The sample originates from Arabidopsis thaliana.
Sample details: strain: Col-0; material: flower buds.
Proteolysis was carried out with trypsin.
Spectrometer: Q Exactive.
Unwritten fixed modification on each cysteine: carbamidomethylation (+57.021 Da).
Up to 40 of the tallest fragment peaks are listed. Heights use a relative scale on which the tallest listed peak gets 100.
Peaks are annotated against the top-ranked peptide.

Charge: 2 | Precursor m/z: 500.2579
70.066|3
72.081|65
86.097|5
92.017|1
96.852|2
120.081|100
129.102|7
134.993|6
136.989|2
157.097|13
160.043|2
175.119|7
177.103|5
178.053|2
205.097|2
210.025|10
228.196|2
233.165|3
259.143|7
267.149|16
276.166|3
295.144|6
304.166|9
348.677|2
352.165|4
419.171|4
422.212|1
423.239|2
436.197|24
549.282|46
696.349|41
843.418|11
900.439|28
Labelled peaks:
y1	175.12
y2	276.17
y3	436.20
y4	549.28
y5	696.35
y5 2+	348.68
y6	843.42
y6 2+	422.21
y7	900.44
b2	157.10
b3	304.17
y2-NH3	259.14
y3-NH3	419.17
a2	129.10
int GF-CO	177.10
int GF	205.10
int FF-CO	267.15
int FF	295.14
int GFF	352.17
immonium V	72.08
immonium L/I	86.10
immonium F	120.08
Peptide: VGFFLCTR
Certainty: 0.99
Modifications: only the fixed ones | Molecular formula: C46H70N12O11S | Calculated mass: 998.5008 Da | Intensity explained: 92% | Bonds covered: 7 of 7 | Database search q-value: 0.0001 | Precursor neutral mass: 998.501 Da | Stretches of unproven order: none